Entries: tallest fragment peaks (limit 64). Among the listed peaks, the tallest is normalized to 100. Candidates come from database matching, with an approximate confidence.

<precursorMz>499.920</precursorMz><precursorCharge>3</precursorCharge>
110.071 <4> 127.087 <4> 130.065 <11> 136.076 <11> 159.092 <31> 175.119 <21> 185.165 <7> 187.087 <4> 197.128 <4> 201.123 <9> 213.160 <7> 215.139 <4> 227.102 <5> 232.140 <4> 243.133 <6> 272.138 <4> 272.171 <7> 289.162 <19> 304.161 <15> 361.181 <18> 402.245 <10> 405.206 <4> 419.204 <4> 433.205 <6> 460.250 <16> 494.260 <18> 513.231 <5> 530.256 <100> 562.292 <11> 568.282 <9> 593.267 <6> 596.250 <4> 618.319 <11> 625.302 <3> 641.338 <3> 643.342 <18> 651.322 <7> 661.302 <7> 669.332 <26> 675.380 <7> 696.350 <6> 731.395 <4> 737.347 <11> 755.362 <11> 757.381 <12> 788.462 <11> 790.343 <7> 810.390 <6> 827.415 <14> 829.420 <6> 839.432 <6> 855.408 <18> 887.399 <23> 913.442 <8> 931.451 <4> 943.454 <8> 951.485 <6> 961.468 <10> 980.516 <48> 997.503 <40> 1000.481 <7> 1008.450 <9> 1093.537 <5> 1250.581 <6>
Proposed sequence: ERAPNTWLPEER, 99%
Formula: C65H100N20O21
Neutral mass: 1496.738 Da
Order not fixed by the main ion series: E1-N5
Labelled peaks:
* 530.256 = y4
* 159.092 = imm W
* 669.332 = b6
* 175.119 = y1
* 855.408 = b7
* 643.342 = y5
* 304.161 = y2
* 827.415 = a7
* 568.282 = b5
* 913.442 = y7-NH3
* 651.322 = b6-H2O
* 433.205 = y3
* 829.420 = y6
* 513.231 = y4-NH3
* 419.204 = b7-H2O^2
* 641.338 = a6

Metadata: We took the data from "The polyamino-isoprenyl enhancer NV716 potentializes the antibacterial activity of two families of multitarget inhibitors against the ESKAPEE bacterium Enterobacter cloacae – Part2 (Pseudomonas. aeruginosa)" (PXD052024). Derived from Pseudomonas aeruginosa BWHPSA046. Sample details: strain: PAO1; material: total cell lysate; extract: streptavidin enrichment of desthiobiotin-clicked proteins. Protease: trypsin. For these measurements the instrument was Q Exactive Plus. Fragment peaks have been charge-reduced to 1+ wherever their charge could be determined.